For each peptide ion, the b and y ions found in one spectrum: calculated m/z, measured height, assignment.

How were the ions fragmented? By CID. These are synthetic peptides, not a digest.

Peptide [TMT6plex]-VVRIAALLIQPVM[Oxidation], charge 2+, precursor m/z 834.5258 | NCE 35
<peaks>
1. [1502.9984, 2.0] (b12)
2. [1339.8130, 2.0] (y12)
3. [1306.8772, 100.0] (b10)
4. [1178.8186, 49.0] (b9)
5. [1065.7346, 22.0] (b8)
6. [952.6505, 24.0] (b7)
7. [900.5223, 2.0] (y8)
8. [839.5665, 3.0] (b6)
9. [768.5293, 7.0] (b5)
10. [752.0028, 63.0] (b12^2)
11. [716.4011, 5.0] (y6)
12. [702.4686, 14.0] (b11^2)
13. [697.4922, 2.0] (b4)
14. [653.9423, 94.0] (b10^2)
15. [603.3171, 2.0] (y5)
16. [589.9130, 14.0] (b9^2)
17. [584.4081, 1.0] (b3)
18. [533.3709, 9.0] (b8^2)
19. [490.2330, 7.0] (y4)
20. [476.8289, 3.0] (b7^2)
21. [362.1744, 32.0] (y3)
22. [265.1216, 4.0] (y2)
</peaks>

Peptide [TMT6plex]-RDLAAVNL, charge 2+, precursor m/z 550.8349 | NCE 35
<peaks>
1. [969.5679, 6.0] (b7)
2. [855.5250, 43.0] (b6)
3. [756.4565, 22.0] (b5)
4. [685.4194, 8.0] (b4)
5. [614.3823, 4.0] (b3)
6. [600.3715, 6.0] (y6)
7. [501.2982, 40.0] (b2)
8. [487.2875, 5.0] (y5)
9. [485.2876, 100.0] (b7^2)
10. [428.2661, 58.0] (b6^2)
11. [416.2504, 2.0] (y4)
12. [386.2713, 3.0] (b1)
13. [378.7319, 33.0] (b5^2)
14. [345.2133, 3.0] (y3)
15. [343.2133, 9.0] (b4^2)
16. [246.1448, 12.0] (y2)
</peaks>

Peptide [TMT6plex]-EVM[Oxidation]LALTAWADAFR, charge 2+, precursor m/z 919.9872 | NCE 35
<peaks>
1. [1664.8556, 6.0] (b13)
2. [1517.7871, 5.0] (b12)
3. [1480.7617, 19.0] (y13)
4. [1446.7500, 43.0] (b11)
5. [1381.6932, 21.0] (y12)
6. [1331.7230, 7.0] (b10)
7. [1260.6859, 14.0] (b9)
8. [1234.6578, 42.0] (y11)
9. [1121.5739, 71.0] (y10)
10. [1074.6067, 16.0] (b8)
11. [1050.5367, 54.0] (y9)
12. [1003.5695, 20.0] (b7)
13. [937.4526, 61.0] (y8)
14. [902.5219, 47.0] (b6)
15. [836.4050, 46.0] (y7)
16. [789.4378, 46.0] (b5)
17. [765.3679, 32.0] (y6)
18. [740.8845, 3.0] (y13^2)
19. [718.4007, 24.0] (b4)
20. [691.3503, 9.0] (y12^2)
21. [605.3166, 28.0] (b3)
22. [579.2885, 16.0] (y5)
23. [561.2905, 3.0] (y10^2)
24. [525.7720, 2.0] (y9^2)
25. [508.2514, 12.0] (y4)
26. [458.2812, 50.0] (b2)
27. [393.2245, 100.0] (y3)
28. [359.2128, 61.0] (b1)
29. [322.1874, 4.0] (y2)
</peaks>

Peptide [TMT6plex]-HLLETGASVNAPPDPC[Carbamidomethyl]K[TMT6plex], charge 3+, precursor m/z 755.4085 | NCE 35
<peaks>
1. [1322.7266, 16.0] (b11)
2. [1251.6895, 2.0] (b10)
3. [1137.6465, 1.0] (b9)
4. [1127.5717, 4.0] (y8)
5. [1038.5781, 1.0] (b8)
6. [1013.5287, 4.0] (y7)
7. [951.5461, 3.0] (b7)
8. [944.9749, 8.0] (b16^2)
9. [942.4916, 45.0] (y6)
10. [880.5090, 1.0] (b6)
11. [845.4388, 8.0] (y5)
12. [816.4332, 8.0] (b14^2)
13. [722.4398, 4.0] (b4)
14. [721.3690, 1.0] (y12^2)
15. [710.3933, 9.0] (b12^2)
16. [692.8583, 2.0] (y11^2)
17. [661.8669, 100.0] (b11^2)
18. [657.3397, 1.0] (y10^2)
19. [633.3591, 15.0] (y3)
20. [626.3484, 21.0] (b10^2)
21. [593.3973, 2.0] (b3)
22. [569.3269, 2.0] (b9^2)
23. [564.2895, 2.0] (y8^2)
24. [536.3064, 2.0] (y2)
25. [519.7927, 3.0] (b8^2)
26. [507.2680, 4.0] (y7^2)
27. [476.2767, 4.0] (b7^2)
28. [471.7495, 70.0] (y6^2)
29. [440.7581, 1.0] (b6^2)
30. [423.2231, 1.0] (y5^2)
31. [376.2757, 4.0] (y1)
32. [317.1832, 3.0] (y3^2)
</peaks>

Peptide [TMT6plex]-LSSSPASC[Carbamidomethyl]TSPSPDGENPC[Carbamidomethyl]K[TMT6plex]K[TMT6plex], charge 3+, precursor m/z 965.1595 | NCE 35
<peaks>
1. [1903.8541, 2.0] (b17)
2. [1789.8112, 3.0] (b16)
3. [1773.9205, 1.0] (y12)
4. [1686.8885, 6.0] (y11)
5. [1603.7471, 24.0] (b14)
6. [1502.8037, 6.0] (y9)
7. [1405.7510, 1.0] (y8)
8. [1391.6674, 10.0] (b12)
9. [1290.7240, 7.0] (y7)
10. [1276.1121, 10.0] (y20^2)
11. [1259.6013, 6.0] (b20^2)
12. [1233.7025, 3.0] (y6)
13. [1232.5961, 4.0] (y19^2)
14. [1207.5826, 18.0] (b10)
15. [1189.0801, 1.0] (y18^2)
16. [1145.5641, 16.0] (y17^2)
17. [1120.5505, 6.0] (b9)
18. [1104.6599, 6.0] (y5)
19. [1097.0376, 1.0] (y16^2)
20. [1061.5190, 6.0] (y15^2)
21. [1019.5029, 6.0] (b8)
22. [1018.0031, 2.0] (y14^2)
23. [990.6171, 15.0] (y4)
24. [937.9877, 6.0] (y13^2)
25. [893.5643, 2.0] (y3)
26. [887.4639, 11.0] (y12^2)
27. [859.4723, 6.0] (b7)
28. [843.9479, 35.0] (y11^2)
29. [795.4215, 2.0] (y10^2)
30. [772.4402, 7.0] (b6)
31. [751.9055, 27.0] (y9^2)
32. [733.5336, 2.0] (y2)
33. [703.3792, 1.0] (y8^2)
34. [645.8657, 100.0] (y7^2)
35. [617.3549, 1.0] (y6^2)
36. [604.3503, 13.0] (b4)
37. [552.8336, 17.0] (y5^2)
38. [517.3184, 4.0] (b3)
39. [495.8122, 12.0] (y4^2)
40. [430.2863, 3.0] (b2)
41. [376.2757, 4.0] (y1)
42. [343.2543, 3.0] (b1)
</peaks>

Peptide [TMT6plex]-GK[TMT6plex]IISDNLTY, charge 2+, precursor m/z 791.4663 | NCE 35
<peaks>
1. [1299.8037, 4.0] (b8)
2. [1186.7196, 3.0] (b7)
3. [1072.6766, 5.0] (b6)
4. [957.6497, 2.0] (b5)
5. [870.6177, 7.0] (b4)
6. [757.5336, 4.0] (b3)
7. [712.3148, 1.0] (y6)
8. [700.9293, 79.0] (b9^2)
9. [650.4055, 62.0] (b8^2)
10. [644.4496, 3.0] (b2)
11. [593.8635, 67.0] (b7^2)
12. [536.8420, 100.0] (b6^2)
13. [479.3285, 5.0] (b5^2)
14. [283.1288, 1.0] (y2)
</peaks>